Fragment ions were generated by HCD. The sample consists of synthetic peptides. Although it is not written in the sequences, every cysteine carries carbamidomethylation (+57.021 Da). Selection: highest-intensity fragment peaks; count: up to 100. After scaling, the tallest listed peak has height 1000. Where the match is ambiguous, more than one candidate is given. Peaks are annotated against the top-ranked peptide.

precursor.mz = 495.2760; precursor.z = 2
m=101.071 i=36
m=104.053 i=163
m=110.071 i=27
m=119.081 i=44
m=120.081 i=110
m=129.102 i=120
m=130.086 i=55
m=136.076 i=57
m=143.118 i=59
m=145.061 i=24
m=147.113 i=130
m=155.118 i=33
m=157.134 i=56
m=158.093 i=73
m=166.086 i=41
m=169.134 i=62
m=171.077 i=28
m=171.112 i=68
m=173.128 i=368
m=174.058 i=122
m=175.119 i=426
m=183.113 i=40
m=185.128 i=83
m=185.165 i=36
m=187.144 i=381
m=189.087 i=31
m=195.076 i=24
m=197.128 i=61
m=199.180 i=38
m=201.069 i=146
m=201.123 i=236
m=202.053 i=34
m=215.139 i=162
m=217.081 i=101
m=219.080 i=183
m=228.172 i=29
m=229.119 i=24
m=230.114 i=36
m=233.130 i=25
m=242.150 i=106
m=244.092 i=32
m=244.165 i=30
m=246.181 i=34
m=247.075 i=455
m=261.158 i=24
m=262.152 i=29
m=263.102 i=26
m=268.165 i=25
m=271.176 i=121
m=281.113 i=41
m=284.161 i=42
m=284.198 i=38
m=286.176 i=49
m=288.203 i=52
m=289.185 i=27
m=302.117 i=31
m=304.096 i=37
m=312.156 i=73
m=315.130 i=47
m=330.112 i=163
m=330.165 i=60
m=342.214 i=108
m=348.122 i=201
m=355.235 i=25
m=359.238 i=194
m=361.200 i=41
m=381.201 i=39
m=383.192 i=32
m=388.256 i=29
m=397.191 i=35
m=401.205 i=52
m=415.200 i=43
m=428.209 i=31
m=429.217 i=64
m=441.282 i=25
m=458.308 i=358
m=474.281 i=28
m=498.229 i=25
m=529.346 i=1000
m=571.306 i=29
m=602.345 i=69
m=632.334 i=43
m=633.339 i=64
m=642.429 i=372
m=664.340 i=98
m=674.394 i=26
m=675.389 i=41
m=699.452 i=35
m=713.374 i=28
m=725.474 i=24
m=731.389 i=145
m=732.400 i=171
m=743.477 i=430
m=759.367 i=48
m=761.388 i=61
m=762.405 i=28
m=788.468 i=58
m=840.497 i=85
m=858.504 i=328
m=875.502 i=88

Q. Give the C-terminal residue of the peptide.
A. It is arginine (R).

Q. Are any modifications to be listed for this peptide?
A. No, none.

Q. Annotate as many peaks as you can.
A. 175.119: y1, 288.203: y2, 359.238: y3, 458.308: y4, 529.346: y5, 642.429: y6, 743.477: y7, 858.504: y8, 247.075: b2, 348.122: b3, 158.093: y1-17, 271.176: y2-17, 342.214: y3-17, 441.282: y4-17, 840.497: y8-18, 330.112: b3-18, 219.080: a2, 143.118: int AV-28, 157.134: int LA-28, 171.112: int AV, 185.128: int LA, 187.144: int TL-28, 189.087: int DT-28, 197.128: int TL-18, 215.139: int TL, 217.081: int DT, 242.150: int AVA, 268.165: int TLA-18, 284.198: int LAV, 286.176: int TLA, 312.156: int DTL-18, 330.165: int DTL, 355.235: int LAVA, 401.205: int DTLA, 104.053: Imm-M

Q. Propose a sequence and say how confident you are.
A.
#1 MDTLAVALR (99%)

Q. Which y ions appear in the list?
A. y1, y2, y3, y4, y5, y6, y7 and y8.

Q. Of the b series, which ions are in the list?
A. b2 and b3.